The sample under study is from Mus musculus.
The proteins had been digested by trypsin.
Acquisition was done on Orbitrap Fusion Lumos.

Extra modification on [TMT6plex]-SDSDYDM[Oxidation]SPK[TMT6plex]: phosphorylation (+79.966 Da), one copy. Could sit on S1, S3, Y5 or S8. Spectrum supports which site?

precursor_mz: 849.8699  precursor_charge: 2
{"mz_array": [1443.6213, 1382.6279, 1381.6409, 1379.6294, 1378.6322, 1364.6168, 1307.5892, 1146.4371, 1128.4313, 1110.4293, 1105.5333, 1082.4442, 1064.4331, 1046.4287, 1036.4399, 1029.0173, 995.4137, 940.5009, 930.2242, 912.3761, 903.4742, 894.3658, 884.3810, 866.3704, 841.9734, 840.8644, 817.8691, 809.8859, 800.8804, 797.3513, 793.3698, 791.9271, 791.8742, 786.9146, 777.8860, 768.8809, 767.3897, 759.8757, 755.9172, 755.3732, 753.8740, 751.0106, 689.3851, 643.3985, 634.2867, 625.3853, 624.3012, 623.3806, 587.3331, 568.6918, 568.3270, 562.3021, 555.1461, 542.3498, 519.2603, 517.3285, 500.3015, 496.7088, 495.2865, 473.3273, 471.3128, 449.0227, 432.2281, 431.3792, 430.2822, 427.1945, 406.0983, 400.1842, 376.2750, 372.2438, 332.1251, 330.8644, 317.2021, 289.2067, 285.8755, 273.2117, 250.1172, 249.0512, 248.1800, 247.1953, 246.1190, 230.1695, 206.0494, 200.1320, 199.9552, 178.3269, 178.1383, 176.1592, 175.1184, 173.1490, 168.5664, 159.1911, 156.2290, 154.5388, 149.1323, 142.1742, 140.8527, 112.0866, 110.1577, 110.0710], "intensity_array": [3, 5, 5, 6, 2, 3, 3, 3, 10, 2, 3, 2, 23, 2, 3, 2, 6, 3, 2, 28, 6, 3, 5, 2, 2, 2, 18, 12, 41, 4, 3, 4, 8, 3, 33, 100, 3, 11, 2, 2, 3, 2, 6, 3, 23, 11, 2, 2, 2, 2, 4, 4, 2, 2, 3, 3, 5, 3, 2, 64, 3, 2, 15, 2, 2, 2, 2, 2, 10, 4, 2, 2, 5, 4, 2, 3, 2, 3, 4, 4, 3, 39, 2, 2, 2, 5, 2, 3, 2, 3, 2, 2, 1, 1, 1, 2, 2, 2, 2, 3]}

The site that agrees with b5+ at 797.3513 and b6+ at 912.3761 is S8 and not Y5. The evidence from b4+ at 634.2867, b5+ at 797.3513 and b6+ at 912.3761 fits S8 and not S3. The fragment evidence, b2+ at 432.2281, b4+ at 634.2867 and b6+ at 912.3761, agrees with S8 but not with S1. The site turns out to be S8: [TMT6plex]-SDSDYDM[Oxidation]S[Phospho]PK[TMT6plex].

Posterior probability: 0.99
Fragment annotation:
cleaved tag: 230.1695
a1+: 289.2067
b1+: 317.2021
y1+: 376.2750
b2+: 432.2281
y2+: 473.3273
b3+: 519.2603
y3-H3PO4+: 542.3498
b4+: 634.2867
y4-H3PO4+: 689.3851
b5+: 797.3513
precursor-H3PO4++: 800.8804
precursor-CH4SO++: 817.8691
precursor-H2O++: 840.8644
y5-H2O+: 884.3810
b6-H2O+: 894.3658
b6+: 912.3761
b7-CH4SO+: 995.4137
b8-H3PO4+: 1128.4313